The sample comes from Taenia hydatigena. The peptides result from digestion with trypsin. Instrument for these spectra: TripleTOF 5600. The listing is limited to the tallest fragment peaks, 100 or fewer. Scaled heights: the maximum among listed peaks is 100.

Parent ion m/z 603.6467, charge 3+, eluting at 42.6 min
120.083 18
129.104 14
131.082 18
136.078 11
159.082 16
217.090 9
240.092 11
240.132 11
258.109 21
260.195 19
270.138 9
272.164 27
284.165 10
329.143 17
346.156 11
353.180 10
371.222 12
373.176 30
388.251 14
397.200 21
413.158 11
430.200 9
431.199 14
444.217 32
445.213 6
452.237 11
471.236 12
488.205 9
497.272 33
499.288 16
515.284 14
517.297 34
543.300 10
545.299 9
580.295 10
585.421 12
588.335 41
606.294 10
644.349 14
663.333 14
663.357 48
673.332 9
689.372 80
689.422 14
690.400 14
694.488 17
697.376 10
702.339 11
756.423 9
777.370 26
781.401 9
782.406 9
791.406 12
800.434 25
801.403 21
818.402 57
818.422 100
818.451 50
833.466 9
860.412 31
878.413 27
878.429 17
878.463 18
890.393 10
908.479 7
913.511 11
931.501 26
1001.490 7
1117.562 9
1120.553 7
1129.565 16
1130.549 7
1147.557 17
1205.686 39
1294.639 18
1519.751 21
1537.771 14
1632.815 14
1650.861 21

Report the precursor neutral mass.
The value is 1807.918 Da, the product of (m/z − 1.00728) and 3.

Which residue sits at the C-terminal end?
Lysine, K.

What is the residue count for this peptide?
17 residues long.

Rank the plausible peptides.
SALGSVFDTLETAEQLK (prob. 0.99)

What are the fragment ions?
120.083 → imm F
131.082 → a2
258.109 → internal EQ
260.195 → y2
272.164 → b3
329.143 → internal AEQ
371.222 → y3-NH3
388.251 → y3
497.272 → b6-H2O
499.288 → y4-H2O
515.284 → b6
517.297 → y4
588.335 → y5
644.349 → b7-H2O
689.372 → y6
697.376 → y12 2+
777.370 → b8
801.403 → y7-NH3
818.422 → y7
860.412 → b9-H2O
878.429 → b9
913.511 → y8-H2O
931.501 → y8
1120.553 → b11
1129.565 → y10-H2O
1130.549 → y10-NH3
1294.639 → y11
1519.751 → y14-H2O
1537.771 → y14
1650.861 → y15

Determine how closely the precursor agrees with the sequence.
Calculation gives m/z 603.6474, hence an error of -1.2 ppm.

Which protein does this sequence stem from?
Ankyrin (TcWFU_007672, A0ABR4Q411, Taenia crassiceps), residues 1140 to 1156 (not unique: other genes encoding it, 1).

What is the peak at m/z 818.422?
Identity of m/z 818.422: y7 - the last 7 residues (ETAEQLK), charge 1+.

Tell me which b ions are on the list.
b3, b6, b8, b9 and b11.